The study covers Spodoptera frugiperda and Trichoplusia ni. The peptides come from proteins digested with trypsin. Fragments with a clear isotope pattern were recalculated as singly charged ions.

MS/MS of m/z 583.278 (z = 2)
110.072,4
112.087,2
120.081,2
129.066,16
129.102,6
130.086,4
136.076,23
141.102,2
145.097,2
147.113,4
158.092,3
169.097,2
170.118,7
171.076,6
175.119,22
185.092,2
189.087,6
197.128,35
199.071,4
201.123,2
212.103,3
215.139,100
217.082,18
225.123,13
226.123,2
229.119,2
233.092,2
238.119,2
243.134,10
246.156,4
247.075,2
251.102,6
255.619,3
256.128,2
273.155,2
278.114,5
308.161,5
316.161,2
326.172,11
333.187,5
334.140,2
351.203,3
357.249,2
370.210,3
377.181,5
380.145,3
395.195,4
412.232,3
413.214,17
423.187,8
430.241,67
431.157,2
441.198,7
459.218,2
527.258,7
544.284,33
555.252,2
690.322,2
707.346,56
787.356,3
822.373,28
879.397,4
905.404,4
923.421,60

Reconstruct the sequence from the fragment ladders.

Given a precursor m/z of 583.278 and a charge of 2+, the neutral mass equals 1164.541 Da.

Reading from the C-terminal end, the y series starts at water plus a proton (19.018):
y1 175.119: +156.101 = R
y2 246.156: +71.037 = A
y3 333.187: +87.031 = S
y4 430.241: +97.054 = P
y5 544.284: +114.043 = N
y6 707.346: +163.062 = Y
y7 822.373: +115.027 = D
y8 923.421: +101.048 = T
Beyond the last y ion, up to the whole peptide (MH+): 242.13 = a gap that may be E + L/I, or K + N (this step gives no order)

The steps fix (242.13 Da)TDYNPSAR, where a mass stands for residues that they leave open.

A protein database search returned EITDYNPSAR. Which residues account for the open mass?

Gap 242.13 -> EI (242.127)
Total: 1164.541 Da calculated, 1164.541 Da from the precursor.

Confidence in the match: 99%
Annotated peaks: imm R-NH3 (112.087), imm Y (136.076), y1-NH3 (158.092), y1 (175.119), internal PS (185.092), internal TD-CO (189.087), internal TD-H2O (199.071), internal NP (212.103), a2 (215.139), internal TD (217.082), b2-H2O (225.123), internal PSA-H2O (238.119), b2 (243.134), y2 (246.156), internal PSA (256.128), internal YN (278.114), y3-NH3 (316.161), b3-H2O (326.172), y3 (333.187), internal TDY (380.145), y4-H2O (412.232), y4-NH3 (413.214), y4 (430.241), b4-H2O (441.198), y5-NH3 (527.258), y5 (544.284), y6-NH3 (690.322), y6 (707.346), y7 (822.373), y8-H2O (905.404), y8 (923.421)